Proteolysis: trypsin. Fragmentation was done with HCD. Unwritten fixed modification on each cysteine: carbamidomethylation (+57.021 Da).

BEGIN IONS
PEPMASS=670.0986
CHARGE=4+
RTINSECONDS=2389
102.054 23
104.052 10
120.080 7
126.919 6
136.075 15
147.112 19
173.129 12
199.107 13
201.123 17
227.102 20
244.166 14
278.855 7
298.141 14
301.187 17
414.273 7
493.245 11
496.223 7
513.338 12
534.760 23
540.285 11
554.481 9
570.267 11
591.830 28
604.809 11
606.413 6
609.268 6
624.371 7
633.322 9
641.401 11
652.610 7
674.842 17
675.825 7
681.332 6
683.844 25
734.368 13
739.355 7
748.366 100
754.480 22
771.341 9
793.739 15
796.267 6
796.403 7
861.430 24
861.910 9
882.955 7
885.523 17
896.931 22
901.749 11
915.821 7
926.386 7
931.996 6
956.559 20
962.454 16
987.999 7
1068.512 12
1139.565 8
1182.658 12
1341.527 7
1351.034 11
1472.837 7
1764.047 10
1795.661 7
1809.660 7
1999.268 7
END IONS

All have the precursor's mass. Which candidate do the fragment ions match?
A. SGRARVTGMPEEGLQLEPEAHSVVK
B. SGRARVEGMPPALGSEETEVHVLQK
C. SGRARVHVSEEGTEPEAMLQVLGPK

Choice C, SGRARVHVSEEGTEPEAMLQVLGPK. b and y ions with a match: 2 for A, 3 for B and 18 for C.

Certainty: 99%
Identified fragments:
mz,ion
147.11,y1
244.17,y2
301.19,y3
414.27,y4
513.34,y5
641.40,y6
754.48,y7
885.52,y8
956.56,y9
1182.66,y11
591.83,y11++
540.29,b10++
604.81,b11++
633.32,b12++
683.84,b13++
748.37,b14++
896.93,b17++
962.45,b18++
624.37,y6-NH3
674.84,b13-H2O++
739.36,b14-H2O++
199.11,internal-EP-CO
227.10,internal-EP
298.14,internal-PEA
102.05,immonium E
104.05,immonium M